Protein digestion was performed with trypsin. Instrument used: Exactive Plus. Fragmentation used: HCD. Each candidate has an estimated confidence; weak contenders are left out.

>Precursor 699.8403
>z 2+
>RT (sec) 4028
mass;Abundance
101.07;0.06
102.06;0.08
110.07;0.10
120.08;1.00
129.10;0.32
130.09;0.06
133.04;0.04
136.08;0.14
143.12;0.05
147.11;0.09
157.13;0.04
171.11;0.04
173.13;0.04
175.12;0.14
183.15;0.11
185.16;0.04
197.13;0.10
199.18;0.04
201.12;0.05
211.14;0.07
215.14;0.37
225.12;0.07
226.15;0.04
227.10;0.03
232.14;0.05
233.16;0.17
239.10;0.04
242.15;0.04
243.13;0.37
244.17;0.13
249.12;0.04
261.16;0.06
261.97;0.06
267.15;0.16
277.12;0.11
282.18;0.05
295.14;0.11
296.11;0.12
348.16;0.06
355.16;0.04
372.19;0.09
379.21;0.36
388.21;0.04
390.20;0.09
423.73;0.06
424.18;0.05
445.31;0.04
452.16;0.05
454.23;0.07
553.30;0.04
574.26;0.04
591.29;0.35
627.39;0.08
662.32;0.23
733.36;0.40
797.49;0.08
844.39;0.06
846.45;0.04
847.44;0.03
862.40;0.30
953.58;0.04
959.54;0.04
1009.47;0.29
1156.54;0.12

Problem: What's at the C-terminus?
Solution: That is arginine (R).

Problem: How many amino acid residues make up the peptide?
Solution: The peptide is 12 residues long.

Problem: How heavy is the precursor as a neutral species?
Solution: 1397.666 Da. Working: subtract the proton mass 1.00728 from the m/z, then multiply by 2.

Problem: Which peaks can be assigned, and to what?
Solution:
175.12 y1
232.14 y2
379.21 y3
591.29 y5
662.32 y6
733.36 y7
862.40 y8
1009.47 y9
1156.54 y10
243.13 b2
390.20 b3
574.26 y5-NH3
844.39 y8-H2O
225.12 b2-H2O
372.19 b3-H2O
102.06 a1
215.14 a2
233.16 int LF-CO
249.12 int FE-CO
261.16 int LF
267.15 int FF-CO
277.12 int FE
295.14 int FF
348.16 int FEA
355.16 int AAPD
120.08 imm. F

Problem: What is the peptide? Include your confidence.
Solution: ELFFEAAPDFGR
Probability correct: 99%

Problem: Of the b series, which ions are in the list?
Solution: b2 and b3.

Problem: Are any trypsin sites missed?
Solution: Zero.

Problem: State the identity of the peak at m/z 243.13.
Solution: That peak, m/z 243.13, is b2: the first 2 residues (EL), charge 1+.

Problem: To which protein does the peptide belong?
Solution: Purine phosphorylase, family 2 (Moth_1847, Q2RHE2), residues 236 to 247 (not unique: other genes encoding it, 1).